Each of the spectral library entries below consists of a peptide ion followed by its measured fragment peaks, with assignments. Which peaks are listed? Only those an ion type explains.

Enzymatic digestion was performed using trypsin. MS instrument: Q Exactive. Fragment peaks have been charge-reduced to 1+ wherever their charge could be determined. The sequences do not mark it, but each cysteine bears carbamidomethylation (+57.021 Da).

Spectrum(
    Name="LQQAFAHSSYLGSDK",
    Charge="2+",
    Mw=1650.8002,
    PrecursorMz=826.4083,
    m_z=[101.071, 110.071, 120.080, 129.102, 130.086, 147.112, 200.102, 209.103, 225.122, 242.149, 244.129, 257.123, 262.139, 347.169, 349.171, 370.207, 406.193, 441.243, 519.271, 696.831, 697.321, 752.342, 761.356, 769.365, 856.394, 993.447, 1064.486],
    rel_int=[27, 34, 18, 35, 21, 30, 12, 9, 17, 100, 7, 16, 29, 12, 10, 19, 35, 10, 12, 17, 13, 12, 22, 38, 61, 45, 37],
    ann=["imm Q", "imm H", "imm F", "y1-H2O", "y1-NH3", "y1", "internal QA", "internal AH", "b2-NH3", "b2", "y2-H2O", "internal QQ", "y2", "internal QAF", "y3", "b3", "y4", "b4", "y5", "y13-H2O++", "y13-NH3++", "y7-NH3", "y14-NH3++", "y7", "y8", "y9", "y10"]
)
Confidence: secure

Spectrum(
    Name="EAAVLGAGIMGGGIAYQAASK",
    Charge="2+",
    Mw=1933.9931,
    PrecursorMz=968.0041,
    m_z=[129.102, 130.086, 136.076, 143.117, 147.113, 171.112, 173.092, 201.087, 234.145, 242.150, 254.113, 272.124, 299.171, 305.182, 343.197, 353.182, 363.165, 371.193, 376.219, 466.264, 487.253, 504.276, 523.285, 541.298, 651.346, 667.341, 669.358, 738.375, 965.509, 1022.523, 1153.570, 1323.665, 1451.734],
    rel_int=[28, 9, 22, 21, 19, 23, 9, 37, 25, 31, 26, 100, 19, 17, 40, 30, 9, 45, 30, 11, 13, 20, 17, 9, 12, 27, 19, 32, 15, 61, 56, 16, 12],
    ann=["y1-H2O", "y1-NH3", "imm Y", "internal AV-CO", "y1", "internal AV", "a2", "b2", "y2", "internal AAV", "b3-H2O", "b3", "internal LGAG", "y3", "a4", "b4-H2O", "internal AYQ", "b4", "y4", "b5-H2O", "y5-NH3", "y5", "b6-H2O", "b6", "b8-H2O", "y6", "b8", "y7", "y10", "y11", "y12", "y14", "y16"]
)
Confidence: secure

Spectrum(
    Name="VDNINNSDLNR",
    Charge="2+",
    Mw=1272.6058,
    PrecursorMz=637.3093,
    m_z=[158.091, 175.118, 187.107, 200.138, 202.081, 215.102, 228.133, 230.076, 272.134, 289.160, 301.150, 311.132, 329.144, 343.160, 385.218, 402.244, 414.232, 431.150, 442.227, 517.271, 604.301, 701.317, 718.343, 814.374, 815.360, 832.386, 928.439, 945.466, 1042.481, 1059.509, 1157.506],
    rel_int=[2, 19, 15, 27, 3, 34, 8, 17, 7, 8, 4, 3, 46, 3, 2, 32, 8, 2, 3, 12, 20, 7, 30, 3, 25, 100, 2, 16, 3, 6, 2],
    ann=["y1-NH3", "y1", "a2", "internal NI-CO", "internal NS", "b2", "internal NI", "internal DN", "y2-NH3", "y2", "a3", "b3-H2O", "b3", "internal DNI", "y3-NH3", "y3", "a4", "internal NNSD", "b4", "y4", "y5", "y6-NH3", "y6", "y7-H2O", "y7-NH3", "y7", "y8-NH3", "y8", "y9-NH3", "y9", "y10-NH3"]
)
Confidence: secure

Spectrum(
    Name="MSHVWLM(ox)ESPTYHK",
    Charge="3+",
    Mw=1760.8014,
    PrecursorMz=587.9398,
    m_z=[102.055, 104.053, 110.071, 129.102, 130.086, 136.075, 147.112, 159.091, 266.160, 284.171, 324.165, 338.126, 356.138, 427.207, 455.206, 641.278, 645.329, 732.364, 754.364, 837.403],
    rel_int=[20, 27, 100, 50, 22, 91, 34, 26, 18, 29, 11, 14, 25, 10, 36, 36, 62, 12, 23, 14],
    ann=["imm E", "imm M", "imm H", "y1-H2O", "y1-NH3", "imm Y", "y1", "imm W", "y2-H2O", "y2", "internal SHV", "b3-H2O", "b3", "a4", "b4", "b5", "y5", "y6", "b6", "b7-CH4SO"]
)
Confidence: secure

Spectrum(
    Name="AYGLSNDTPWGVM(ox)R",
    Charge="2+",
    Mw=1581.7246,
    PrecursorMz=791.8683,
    m_z=[136.075, 143.118, 171.113, 175.119, 201.124, 202.081, 207.112, 221.092, 235.107, 258.155, 292.128, 317.109, 322.153, 414.244, 418.158, 478.243, 697.374, 761.373, 862.418, 913.448, 977.438, 1091.488, 1114.516, 1178.510, 1284.623],
    rel_int=[78, 27, 12, 21, 12, 5, 65, 7, 39, 8, 100, 3, 11, 10, 7, 12, 64, 65, 25, 10, 8, 8, 32, 11, 4],
    ann=["imm Y", "internal GL-CO", "internal GL", "y1", "internal LS", "internal SN", "a2", "internal YG", "b2", "y2-CH4SO", "b3", "internal SND", "y2", "y4-CH4SO", "internal SNDT", "y4", "y6-CH4SO", "y6", "y7", "y8-CH4SO", "y8", "y9", "y10-CH4SO", "y10", "y12-CH4SO"]
)
Confidence: secure